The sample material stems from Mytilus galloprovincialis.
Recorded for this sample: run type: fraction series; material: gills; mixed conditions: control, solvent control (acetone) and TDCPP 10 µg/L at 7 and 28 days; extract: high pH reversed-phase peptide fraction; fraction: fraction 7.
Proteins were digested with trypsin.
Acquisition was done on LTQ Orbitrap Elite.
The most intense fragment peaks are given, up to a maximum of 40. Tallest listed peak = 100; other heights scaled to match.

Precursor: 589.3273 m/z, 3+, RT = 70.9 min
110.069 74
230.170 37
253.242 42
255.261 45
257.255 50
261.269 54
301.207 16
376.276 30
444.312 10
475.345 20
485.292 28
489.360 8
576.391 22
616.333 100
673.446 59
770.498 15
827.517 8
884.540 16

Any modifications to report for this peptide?
The answer is yes: a TMT 6/10/11-plex tag on the N-terminus and a TMT 6/10/11-plex tag on K13.

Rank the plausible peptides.
1. (tmt)-APSMHEGGPPTVK(tmt) (confidence 0.99)

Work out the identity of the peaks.
* 110.07 = immonium H
* 230.17 = whole tag
* 301.21 = b(1)
* 376.28 = y(1)
* 475.35 = y(2)
* 485.29 = b(3)
* 576.39 = y(3)
* 616.33 = b(4)
* 673.45 = y(4)
* 770.50 = y(5)
* 827.52 = y(6)
* 884.54 = y(7)

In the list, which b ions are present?
b1, b3 and b4.

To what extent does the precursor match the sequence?
Error in ppm: +0.1 (calculated m/z 589.3272).